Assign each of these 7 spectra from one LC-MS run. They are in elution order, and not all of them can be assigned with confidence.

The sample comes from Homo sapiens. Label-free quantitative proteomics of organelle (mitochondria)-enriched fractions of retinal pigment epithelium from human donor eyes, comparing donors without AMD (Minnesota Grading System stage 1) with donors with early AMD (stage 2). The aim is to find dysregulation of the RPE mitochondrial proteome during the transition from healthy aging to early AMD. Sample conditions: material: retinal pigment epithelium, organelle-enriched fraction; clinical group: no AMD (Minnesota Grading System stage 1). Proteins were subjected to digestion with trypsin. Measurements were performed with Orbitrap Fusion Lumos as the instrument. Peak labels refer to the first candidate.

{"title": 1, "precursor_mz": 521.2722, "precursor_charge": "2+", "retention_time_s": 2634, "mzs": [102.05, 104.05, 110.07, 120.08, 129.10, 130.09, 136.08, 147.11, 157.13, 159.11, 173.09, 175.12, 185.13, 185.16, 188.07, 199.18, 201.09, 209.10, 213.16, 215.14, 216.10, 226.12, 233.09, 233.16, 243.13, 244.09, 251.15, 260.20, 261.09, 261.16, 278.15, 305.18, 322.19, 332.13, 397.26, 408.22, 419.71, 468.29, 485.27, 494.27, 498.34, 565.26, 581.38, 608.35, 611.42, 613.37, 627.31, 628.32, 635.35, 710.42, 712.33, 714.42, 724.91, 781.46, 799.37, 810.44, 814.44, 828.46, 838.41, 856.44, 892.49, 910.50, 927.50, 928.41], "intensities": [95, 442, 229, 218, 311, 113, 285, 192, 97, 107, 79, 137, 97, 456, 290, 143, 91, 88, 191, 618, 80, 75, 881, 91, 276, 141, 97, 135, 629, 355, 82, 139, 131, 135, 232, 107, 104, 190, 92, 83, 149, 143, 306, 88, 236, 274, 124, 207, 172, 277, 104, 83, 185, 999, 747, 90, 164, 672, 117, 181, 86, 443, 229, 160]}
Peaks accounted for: 147.11: y1; 260.20: y2; 397.26: y3; 468.29: y4; 581.38: y5; 710.42: y6; 781.46: y7; 910.50: y8; 261.09: b2; 332.13: b3; 129.10: y1-H2O; 130.09: y1-NH3; 892.49: y8-H2O; 233.09: a2; 322.19: internal IAH; 102.05: Imm-E; 104.05: Imm-M; 110.07: Imm-H
Top candidate: MEAEIAHLK (confidence 0.99)
Modifications: none; From protein: Kinectin (KTN1, Q86UP2); Residues: 415-423; Residues the ladder does not order: none

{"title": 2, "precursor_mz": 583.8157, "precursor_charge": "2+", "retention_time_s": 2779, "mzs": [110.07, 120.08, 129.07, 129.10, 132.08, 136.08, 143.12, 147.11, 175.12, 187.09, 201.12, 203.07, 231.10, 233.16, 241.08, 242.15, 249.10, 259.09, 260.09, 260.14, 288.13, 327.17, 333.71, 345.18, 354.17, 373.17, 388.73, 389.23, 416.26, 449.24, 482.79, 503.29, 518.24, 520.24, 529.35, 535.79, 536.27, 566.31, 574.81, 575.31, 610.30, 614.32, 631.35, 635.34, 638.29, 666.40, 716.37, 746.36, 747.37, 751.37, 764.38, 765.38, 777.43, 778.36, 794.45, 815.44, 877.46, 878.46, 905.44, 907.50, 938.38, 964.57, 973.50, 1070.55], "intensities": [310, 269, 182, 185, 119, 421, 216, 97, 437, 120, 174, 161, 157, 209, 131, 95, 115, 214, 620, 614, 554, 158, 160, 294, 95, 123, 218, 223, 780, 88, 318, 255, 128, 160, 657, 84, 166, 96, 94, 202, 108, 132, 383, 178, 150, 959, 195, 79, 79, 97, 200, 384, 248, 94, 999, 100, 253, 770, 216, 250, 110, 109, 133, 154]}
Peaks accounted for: 175.12: y1; 416.26: y4; 529.35: y5; 666.40: y6; 333.71: y6 2+; 964.57: y9; 482.79: y9 2+; 203.07: b2; 260.09: b3; 373.17: b4; 638.29: b6; 751.37: b7; 777.43: y7-NH3; 345.18: a4; 610.30: a6; 574.81: precursor-H2O 2+; 575.31: precursor-NH3 2+; 129.07: internal GA; 242.15: internal IQ; 110.07: Imm-H
Top candidate: SDGIQHLGALR (confidence 0.99)
Modifications: none; From protein: Sodium- and chloride-dependent GABA transporter 2 (SLC6A13, Q9NSD5); Residues: 195-205; Residues the ladder does not order: S1-D2, G8-L10

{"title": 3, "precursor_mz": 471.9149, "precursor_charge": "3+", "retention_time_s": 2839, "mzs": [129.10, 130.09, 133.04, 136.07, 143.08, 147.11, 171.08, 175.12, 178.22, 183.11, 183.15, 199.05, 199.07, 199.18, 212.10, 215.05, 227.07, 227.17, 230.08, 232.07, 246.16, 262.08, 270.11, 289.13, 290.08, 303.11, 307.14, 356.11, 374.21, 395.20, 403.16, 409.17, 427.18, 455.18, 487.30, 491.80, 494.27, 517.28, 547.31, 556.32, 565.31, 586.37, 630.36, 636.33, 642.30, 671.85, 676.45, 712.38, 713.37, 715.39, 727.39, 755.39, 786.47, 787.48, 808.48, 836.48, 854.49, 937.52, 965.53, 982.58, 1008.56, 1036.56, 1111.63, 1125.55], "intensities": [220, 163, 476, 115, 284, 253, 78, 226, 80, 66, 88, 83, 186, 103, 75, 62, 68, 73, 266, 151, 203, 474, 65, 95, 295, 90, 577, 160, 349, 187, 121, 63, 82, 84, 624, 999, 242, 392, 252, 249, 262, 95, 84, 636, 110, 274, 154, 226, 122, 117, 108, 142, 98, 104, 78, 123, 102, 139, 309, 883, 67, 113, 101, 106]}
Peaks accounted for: 147.11: y1; 307.14: y2; 517.28: y4; 630.36: y5; 786.47: y6; 982.58: y8; 491.80: y8 2+; 1111.63: y9; 556.32: y9 2+; 636.33: y10 2+; 671.85: y11 2+; 143.08: b2; 303.11: b3; 129.10: y1-H2O; 130.09: y1-NH3; 289.13: y2-H2O; 547.31: y9-H2O 2+; 232.07: internal AC[Carbamidomethyl]; 262.08: internal C[Carbamidomethyl]E-CO; 290.08: internal C[Carbamidomethyl]E; 676.45: internal PVRIPL; 133.04: Imm-C(cam)
Top candidate: AAC[Carbamidomethyl]EPVRIPLC[Carbamidomethyl]K (confidence 0.99)
Modifications: carbamidomethylation on C3 and carbamidomethylation on C11; From protein: Secreted frizzled-related protein 3 (FRZB, Q92765); Residues: 33-44; Residues the ladder does not order: P5-V6, P9-L10

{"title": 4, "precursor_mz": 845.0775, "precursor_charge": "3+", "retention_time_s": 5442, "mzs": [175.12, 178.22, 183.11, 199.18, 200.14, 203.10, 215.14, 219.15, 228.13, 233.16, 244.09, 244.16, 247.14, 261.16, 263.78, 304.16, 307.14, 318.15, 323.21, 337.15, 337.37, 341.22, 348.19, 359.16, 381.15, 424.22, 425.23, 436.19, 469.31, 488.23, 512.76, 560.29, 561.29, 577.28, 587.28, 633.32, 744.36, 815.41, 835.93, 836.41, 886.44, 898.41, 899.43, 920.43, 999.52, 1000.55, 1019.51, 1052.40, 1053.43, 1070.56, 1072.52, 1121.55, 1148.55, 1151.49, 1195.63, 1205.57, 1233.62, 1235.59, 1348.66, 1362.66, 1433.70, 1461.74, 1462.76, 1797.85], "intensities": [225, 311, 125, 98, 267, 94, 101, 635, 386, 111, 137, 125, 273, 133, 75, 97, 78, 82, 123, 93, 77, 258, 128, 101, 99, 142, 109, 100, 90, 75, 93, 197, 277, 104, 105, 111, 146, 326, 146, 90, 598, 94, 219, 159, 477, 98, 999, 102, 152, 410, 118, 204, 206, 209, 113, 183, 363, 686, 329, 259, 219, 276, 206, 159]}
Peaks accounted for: 744.36: y6; 815.41: y7; 886.44: y8; 999.52: y9; 1070.56: y10; 1233.62: y11; 1362.66: y12; 1433.70: y13; 1797.85: y17; 247.14: b2; 348.19: b3; 219.15: a2
Top candidate: VFTSSTISGGYAEYALAAD[Dehydrated]HTVYK (confidence 0.25) / VFTSSTISGGYAEYALAADHT[Dehydrated]VYK (confidence 0.10) / another sequence or form (confidence 0.65)
The doubt is over which residue is modified.

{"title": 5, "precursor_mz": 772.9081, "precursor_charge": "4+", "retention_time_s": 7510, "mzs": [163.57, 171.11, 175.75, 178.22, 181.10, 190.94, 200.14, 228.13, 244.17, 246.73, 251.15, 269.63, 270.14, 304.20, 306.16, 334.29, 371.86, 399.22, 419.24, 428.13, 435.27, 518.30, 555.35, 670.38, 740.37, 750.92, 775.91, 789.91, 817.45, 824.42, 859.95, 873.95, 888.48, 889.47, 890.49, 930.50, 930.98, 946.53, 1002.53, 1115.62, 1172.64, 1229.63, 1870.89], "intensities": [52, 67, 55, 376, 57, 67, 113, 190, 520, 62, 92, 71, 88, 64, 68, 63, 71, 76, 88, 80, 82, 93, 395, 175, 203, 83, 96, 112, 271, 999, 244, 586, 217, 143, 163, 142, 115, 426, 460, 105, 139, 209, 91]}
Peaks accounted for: 244.17: y2; 555.35: y5; 670.38: y6; 817.45: y7; 888.48: y8; 1002.53: y9; 1115.62: y10; 1229.63: y11; 306.16: b3; 419.24: b4; 518.30: b5; 824.42: b18 2+; 873.95: b19 2+; 930.50: b20 2+; 171.11: internal LG; 200.14: internal IN-CO; 228.13: internal IN; 251.15: internal HL
Top candidate: APHLVGPHLGLETGN[Ammonia-loss]GGGVINLNAFDPTLPK (confidence 0.30) / another sequence or form (confidence 0.70)

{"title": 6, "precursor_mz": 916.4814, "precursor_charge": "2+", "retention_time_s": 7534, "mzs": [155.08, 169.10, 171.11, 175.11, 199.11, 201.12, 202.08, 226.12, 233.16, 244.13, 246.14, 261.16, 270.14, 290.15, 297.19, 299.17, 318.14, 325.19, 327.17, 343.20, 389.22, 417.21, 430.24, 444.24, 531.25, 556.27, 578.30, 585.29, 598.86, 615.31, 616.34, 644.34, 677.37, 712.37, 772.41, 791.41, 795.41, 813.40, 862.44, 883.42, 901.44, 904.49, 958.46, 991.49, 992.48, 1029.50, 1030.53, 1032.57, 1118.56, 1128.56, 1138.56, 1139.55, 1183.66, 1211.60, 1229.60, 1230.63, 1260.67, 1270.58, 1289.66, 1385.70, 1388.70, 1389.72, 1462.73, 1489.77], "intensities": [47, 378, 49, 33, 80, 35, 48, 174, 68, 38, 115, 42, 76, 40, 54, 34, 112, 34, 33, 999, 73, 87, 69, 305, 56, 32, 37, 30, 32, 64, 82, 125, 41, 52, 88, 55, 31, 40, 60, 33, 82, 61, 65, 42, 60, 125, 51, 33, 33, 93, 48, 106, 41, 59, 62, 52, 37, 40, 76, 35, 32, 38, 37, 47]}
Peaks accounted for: 175.11: y2; 246.14: y3; 343.20: y4; 444.24: y5; 261.16: b2; 578.30: b5; 677.37: b6; 791.41: b8; 904.49: b9; 1032.57: b10; 1289.66: b13; 1388.70: b14; 1489.77: b15; 325.19: y4-H2O; 1138.56: y13-NH3; 233.16: a2; 226.12: internal PAG; 270.14: internal TPA; 299.17: internal GIQ; 318.14: internal PGY; 327.17: internal TPAG; 417.21: internal PGYV; 531.25: internal PGYVGG
Top candidate: FLPGYVGGIQEGAVTPAGV (confidence 0.99)
Modifications: none; From protein: 7-dehydrocholesterol reductase (DHCR7, Q9UBM7); Residues: 121-139; Residues the ladder does not order: F1-L2, P3-Y5, E11-A13, G18-V19

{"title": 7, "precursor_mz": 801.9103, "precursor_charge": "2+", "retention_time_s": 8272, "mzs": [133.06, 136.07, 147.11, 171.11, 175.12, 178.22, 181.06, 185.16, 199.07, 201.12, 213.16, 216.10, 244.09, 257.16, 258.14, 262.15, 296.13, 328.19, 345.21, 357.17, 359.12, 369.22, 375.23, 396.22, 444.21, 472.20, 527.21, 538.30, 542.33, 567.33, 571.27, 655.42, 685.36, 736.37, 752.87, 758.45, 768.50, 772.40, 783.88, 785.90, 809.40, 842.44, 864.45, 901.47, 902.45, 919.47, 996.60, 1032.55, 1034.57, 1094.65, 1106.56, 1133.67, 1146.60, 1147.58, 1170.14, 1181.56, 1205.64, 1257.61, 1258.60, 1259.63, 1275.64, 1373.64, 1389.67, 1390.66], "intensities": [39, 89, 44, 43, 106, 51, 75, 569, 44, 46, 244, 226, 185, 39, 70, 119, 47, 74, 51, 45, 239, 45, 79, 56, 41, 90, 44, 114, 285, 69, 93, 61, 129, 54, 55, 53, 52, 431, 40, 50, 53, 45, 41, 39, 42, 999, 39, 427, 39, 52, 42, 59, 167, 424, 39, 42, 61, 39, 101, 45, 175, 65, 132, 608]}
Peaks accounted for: 175.12: y1; 262.15: y2; 375.23: y3; 538.30: y4; 685.36: y5; 772.40: y6; 919.47: y7; 1032.55: y8; 1147.58: y9; 1275.64: y10; 1390.66: y11; 213.16: b2; 328.19: b3; 571.27: b5; 901.47: y7-H2O; 902.45: y7-NH3; 1258.60: y10-NH3; 1373.64: y11-NH3; 736.37: y12-H2O 2+; 185.16: a2; 201.12: internal LS; 216.10: internal DQ-CO; 244.09: internal DQ; 357.17: internal QN[Deamidated]I; 359.12: internal DQN[Deamidated]; 472.20: internal DQN[Deamidated]I; 136.07: Imm-Y
Top candidate: LVDQN[Deamidated]IFSFYLSR (confidence 0.95)
Modifications: deamidation on N5; From protein: Cathepsin D (CTSD, P07339); Residues: 223-235; Residues the ladder does not order: L1-V2